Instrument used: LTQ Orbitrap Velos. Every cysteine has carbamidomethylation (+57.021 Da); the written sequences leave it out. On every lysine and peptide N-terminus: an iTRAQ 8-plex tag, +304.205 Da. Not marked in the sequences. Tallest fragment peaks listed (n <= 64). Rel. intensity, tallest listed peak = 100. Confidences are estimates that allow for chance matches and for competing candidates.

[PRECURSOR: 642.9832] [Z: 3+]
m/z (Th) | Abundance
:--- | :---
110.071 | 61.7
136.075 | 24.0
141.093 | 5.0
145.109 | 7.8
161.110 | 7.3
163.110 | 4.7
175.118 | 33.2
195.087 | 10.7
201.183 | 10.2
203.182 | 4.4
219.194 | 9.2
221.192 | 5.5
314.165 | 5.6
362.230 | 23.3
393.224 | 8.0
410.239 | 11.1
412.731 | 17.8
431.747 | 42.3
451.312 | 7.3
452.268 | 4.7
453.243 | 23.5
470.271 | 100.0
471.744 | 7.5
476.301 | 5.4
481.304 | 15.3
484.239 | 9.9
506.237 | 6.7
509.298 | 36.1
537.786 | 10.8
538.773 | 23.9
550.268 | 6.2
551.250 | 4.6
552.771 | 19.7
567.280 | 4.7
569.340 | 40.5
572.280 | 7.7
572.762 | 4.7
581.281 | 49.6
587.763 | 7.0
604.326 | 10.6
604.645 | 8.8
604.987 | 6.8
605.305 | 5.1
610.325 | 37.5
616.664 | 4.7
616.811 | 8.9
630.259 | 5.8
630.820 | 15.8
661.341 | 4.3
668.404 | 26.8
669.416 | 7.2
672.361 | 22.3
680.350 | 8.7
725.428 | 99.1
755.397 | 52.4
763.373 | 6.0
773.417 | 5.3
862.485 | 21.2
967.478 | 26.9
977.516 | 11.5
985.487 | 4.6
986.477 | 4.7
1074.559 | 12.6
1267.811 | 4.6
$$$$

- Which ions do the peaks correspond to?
  y1 (175.118), y4 (470.271), y5 (569.340), y6 (668.404), y7 (725.428), y8 (862.485), y8 2+ (431.747), y9 (977.516), y10 (1074.559), y10 2+ (537.786), b1 (362.230), b2 (509.298), b3 (672.361), b8 2+ (630.259), y4-H2O (452.268), y4-NH3 (453.243), b4-H3PO4 (755.397), b6-H3PO4 (967.478), b7-H3PO4 2+ (552.771), b8-H3PO4 2+ (581.281), b9-H3PO4 2+ (630.820), b10-H3PO4 2+ (680.350), a2 (481.304), p-H3PO4 3+ (610.325), int HG (195.087), int HGVV (393.224), int PDHGV (506.237), int PDHGVV (605.305), immonium H (110.071), immonium Y (136.075), y6 iso1 (669.416)

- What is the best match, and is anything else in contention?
  1) GFYT[+79.9663]PDHGVVPPTR	0.99

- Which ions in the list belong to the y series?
  y1, y4, y5, y6, y7, y8, y9 and y10.

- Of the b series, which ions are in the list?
  b1, b2, b3 and b8.

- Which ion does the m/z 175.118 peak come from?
  The identity of the m/z 175.118 peak is y1: the last residue (R), charge 1+.